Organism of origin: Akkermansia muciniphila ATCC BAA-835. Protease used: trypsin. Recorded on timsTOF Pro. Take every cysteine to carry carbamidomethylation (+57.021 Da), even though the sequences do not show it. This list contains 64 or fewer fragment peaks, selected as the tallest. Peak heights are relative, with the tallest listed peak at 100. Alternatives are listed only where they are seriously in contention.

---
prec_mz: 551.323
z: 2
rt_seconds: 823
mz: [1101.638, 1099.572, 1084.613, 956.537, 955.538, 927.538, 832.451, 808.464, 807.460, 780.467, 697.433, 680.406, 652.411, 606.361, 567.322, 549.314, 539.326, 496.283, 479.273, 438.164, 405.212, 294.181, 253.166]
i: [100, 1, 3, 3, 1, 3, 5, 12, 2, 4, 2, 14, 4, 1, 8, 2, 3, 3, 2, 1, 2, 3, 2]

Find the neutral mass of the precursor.
The calculation (m/z − 1.00728) × 2 returns 1100.631 Da.

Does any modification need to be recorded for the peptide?
No, there is none to report.

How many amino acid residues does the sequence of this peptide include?
9 residues in total.

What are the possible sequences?
LRPEALQFK (99%)

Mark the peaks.
253.166 b2-NH3+, 294.181 y2+, 405.212 y3-NH3+, 496.283 b4+, 539.326 a5+, 549.314 b5-H2O+, 567.322 b5+, 606.361 y5+, 652.411 a6+, 680.406 b6+, 780.467 a7+, 808.464 b7+, 832.451 y7+, 927.538 a8+, 955.538 b8+, 1101.638 precursor+

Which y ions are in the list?
y2, y5 and y7.

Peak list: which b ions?
b4, b5, b6, b7 and b8.

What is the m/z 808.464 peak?
The peak at m/z 808.464 is the ion b7+, which here means the first 7 residues (LRPEALQ), charge 1+.

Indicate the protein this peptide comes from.
UvrABC system protein A (Amuc_2176, B2UPV5), residues 408 to 416.